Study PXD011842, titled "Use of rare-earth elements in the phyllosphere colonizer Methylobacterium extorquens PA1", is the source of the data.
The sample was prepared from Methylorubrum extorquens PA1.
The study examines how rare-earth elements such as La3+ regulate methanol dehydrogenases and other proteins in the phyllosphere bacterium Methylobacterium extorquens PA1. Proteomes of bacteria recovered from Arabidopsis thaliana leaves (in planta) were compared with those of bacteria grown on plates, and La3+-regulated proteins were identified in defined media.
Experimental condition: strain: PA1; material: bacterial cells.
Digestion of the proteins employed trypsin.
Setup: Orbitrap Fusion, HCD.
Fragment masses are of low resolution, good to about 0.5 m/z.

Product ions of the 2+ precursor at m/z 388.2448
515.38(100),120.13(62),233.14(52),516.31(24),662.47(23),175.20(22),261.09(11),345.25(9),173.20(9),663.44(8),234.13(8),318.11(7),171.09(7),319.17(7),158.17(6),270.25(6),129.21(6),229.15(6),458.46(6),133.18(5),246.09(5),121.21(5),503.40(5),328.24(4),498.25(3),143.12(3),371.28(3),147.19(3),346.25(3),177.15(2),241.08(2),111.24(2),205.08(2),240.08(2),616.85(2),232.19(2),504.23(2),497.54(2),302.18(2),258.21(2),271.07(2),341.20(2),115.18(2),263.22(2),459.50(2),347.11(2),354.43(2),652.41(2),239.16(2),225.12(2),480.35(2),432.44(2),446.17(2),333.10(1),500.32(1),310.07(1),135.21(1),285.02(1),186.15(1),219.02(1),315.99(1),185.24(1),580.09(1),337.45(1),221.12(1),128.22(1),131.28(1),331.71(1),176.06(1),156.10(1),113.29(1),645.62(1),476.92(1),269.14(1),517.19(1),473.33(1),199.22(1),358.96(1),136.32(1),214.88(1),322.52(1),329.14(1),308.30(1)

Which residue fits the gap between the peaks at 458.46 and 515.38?
Observed 56.92, residue mass 57.02, matched to glycine (G).

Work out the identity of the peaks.
mz,ion
175.20,y1 +R
246.09,y2 +A
345.25,y3 +V
458.46,y4 +L
515.38,y5 +G
662.47,y6 +F
261.09,b2 +LF
318.11,b3 +G
158.17,y1-NH3
229.15,y2-NH3
328.24,y3-NH3
498.25,y5-NH3
233.14,a2
120.13,imm(F)
459.50,y4 iso1
516.31,y5 iso1
663.44,y6 iso1

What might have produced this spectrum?
LFGLVAR 99%

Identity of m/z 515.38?
Peak m/z 515.38 -> y5: the last 5 residues (GLVAR), charge 1+.